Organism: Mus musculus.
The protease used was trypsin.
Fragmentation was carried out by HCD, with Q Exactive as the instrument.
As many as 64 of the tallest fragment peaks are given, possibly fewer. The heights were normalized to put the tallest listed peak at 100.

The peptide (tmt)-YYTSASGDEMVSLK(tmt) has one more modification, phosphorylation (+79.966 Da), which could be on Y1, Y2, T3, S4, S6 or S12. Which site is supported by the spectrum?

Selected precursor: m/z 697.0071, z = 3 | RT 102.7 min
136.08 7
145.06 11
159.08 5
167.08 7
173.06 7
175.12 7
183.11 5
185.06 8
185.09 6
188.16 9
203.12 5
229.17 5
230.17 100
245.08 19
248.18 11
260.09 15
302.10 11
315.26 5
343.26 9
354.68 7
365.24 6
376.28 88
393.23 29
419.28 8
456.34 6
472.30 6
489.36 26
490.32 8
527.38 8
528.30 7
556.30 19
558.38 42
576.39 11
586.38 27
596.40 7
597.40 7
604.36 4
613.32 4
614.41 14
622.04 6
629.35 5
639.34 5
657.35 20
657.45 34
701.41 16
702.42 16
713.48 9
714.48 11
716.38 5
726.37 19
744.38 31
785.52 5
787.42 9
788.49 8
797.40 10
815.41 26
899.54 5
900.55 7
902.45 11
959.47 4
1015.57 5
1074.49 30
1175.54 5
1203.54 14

Agreement with b(6) at 902.45, b(8) at 1074.49 and b(9) at 1203.54 is found for S12 but not for S6. The modification must be on S12, not on S4, to fit b(4) at 744.38, b(5) at 815.41 and b(8) at 1074.49. The observation of b(4) at 744.38, b(5) at 815.41 and b(8) at 1074.49 is consistent with S12 and inconsistent with T3. The modification resides on S12; written in full, (tmt)-YYTSASGDEMVS(ph)LK(tmt).

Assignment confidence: near certain, 99%
Peak annotations: 230.17: tag ion | 376.28: y(1) | 558.38: y(3)-H3PO4 | 657.45: y(4)-H3PO4 | 744.38: b(4) | 1074.49: b(8) | 393.23: b(1) | 489.36: y(2) | 815.41: b(5) | 657.35: b(3) | 726.37: b(4)-H2O | 556.30: b(2) | 245.08: internal DE | 260.09: internal SGD | 1203.54: b(9) | 902.45: b(6) | 145.06: internal SG | 302.10: internal GDE | 797.40: b(5)-H2O | 787.42: a(5) | 788.49: y(5)-H3PO4 | 528.30: a(2) | 136.08: Y immonium | 173.06: internal GD | 365.24: a(1) | 1175.54: a(9) | 639.34: b(3)-H2O | 716.38: a(4) | 159.08: internal SA | 629.35: a(3) | 959.47: b(7)